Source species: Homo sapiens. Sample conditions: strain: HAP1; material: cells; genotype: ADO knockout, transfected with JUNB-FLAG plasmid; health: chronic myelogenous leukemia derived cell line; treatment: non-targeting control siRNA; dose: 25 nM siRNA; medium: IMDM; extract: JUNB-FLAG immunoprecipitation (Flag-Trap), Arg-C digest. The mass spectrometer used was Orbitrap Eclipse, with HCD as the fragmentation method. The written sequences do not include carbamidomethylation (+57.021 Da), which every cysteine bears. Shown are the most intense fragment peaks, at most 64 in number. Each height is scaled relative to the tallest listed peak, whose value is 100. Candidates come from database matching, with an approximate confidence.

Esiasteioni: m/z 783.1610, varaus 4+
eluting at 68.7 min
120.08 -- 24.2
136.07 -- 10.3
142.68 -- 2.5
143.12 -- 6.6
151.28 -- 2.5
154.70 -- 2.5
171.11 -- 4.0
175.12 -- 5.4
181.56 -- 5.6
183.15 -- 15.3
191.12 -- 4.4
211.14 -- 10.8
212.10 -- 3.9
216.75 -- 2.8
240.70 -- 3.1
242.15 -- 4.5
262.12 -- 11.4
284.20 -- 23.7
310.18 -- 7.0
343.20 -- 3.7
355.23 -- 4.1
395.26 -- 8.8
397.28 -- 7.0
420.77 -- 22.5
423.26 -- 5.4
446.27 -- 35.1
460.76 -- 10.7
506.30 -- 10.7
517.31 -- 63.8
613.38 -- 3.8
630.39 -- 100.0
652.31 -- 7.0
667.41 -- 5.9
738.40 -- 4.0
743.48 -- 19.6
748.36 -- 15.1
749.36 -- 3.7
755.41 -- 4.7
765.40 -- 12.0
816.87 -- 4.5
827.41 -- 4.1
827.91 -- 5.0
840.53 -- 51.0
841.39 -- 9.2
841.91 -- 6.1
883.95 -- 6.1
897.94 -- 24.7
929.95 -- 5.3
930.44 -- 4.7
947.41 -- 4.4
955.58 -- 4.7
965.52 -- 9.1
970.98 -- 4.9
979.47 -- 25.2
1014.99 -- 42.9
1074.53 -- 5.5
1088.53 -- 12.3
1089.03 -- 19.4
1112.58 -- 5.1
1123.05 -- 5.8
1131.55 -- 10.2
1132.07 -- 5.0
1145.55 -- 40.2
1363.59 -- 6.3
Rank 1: GILLQAASDKDMHDWLYAFNPLLAGTIR
Estimated probability: 0.99
Calculated mass: 3128.6117 Da
Precursor mass error: +1.0 ppm
Share of listed intensity explained: 76%
Backbone bonds with an ion: 15 of 27
Source protein: Kinesin-like protein KIF1A (KIF1A, Q12756)
Residues: 1650-1677
Explained peaks: 630.39 (y6); 517.31 (y5); 840.53 (y8); 1014.99 (b18(2+)); 1145.55 (b20(2+)); 446.27 (y4); 979.47 (b17(2+)); 897.94 (b16(2+)); 120.08 (imm(F)); 284.20 (b3); 420.77 (y8(2+)); 743.48 (y7); 1089.03 (b19(2+) 13C); 183.15 (internal PL-CO); 748.36 (b14(2+)); 1088.53 (b19(2+)); 262.12 (internal FN); 211.14 (internal PL); 136.07 (imm(Y)); 395.26 (internal PLLA); 397.28 (b4); 143.12 (a2); 667.41 (b7); 175.12 (y1); 242.15 (internal LQ); 355.23 (internal LLQ); 171.11 (b2); 212.10 (internal NP); 343.20 (internal LAGT)